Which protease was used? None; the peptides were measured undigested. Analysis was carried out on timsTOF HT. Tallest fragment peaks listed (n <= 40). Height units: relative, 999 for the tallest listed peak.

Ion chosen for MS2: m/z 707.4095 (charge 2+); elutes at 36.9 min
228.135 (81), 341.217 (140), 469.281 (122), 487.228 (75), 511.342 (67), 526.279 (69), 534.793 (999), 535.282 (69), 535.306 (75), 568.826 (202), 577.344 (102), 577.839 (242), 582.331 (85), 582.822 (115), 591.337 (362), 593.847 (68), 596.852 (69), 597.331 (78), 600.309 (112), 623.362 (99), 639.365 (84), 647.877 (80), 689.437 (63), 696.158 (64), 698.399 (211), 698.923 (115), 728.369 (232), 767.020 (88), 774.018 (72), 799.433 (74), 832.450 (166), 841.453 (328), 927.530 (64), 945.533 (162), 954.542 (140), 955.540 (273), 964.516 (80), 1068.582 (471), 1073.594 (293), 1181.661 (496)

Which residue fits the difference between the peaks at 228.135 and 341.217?
Gap of 113.082 observed, consistent with residue mass 113.084 for leucine or isoleucine (L/I).

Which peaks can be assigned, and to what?
y7 832.450 | y8 945.533 | y9 1073.594 | y10++ 593.847 | b2 228.135 | b3 341.217 | b4 469.281 | b9 1068.582 | b9++ 534.793 | b10 1181.661 | b10++ 591.337 | b11++ 647.877 | y8-H2O 927.530 | b9-NH3++ 526.279 | b10-H2O++ 582.331 | b10-NH3++ 582.822 | b11-NH3++ 639.365 | precursor-H2O++ 698.399 | int RSQD 487.228

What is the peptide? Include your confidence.
NLLQLRSQDLLT
Probability correct: 99%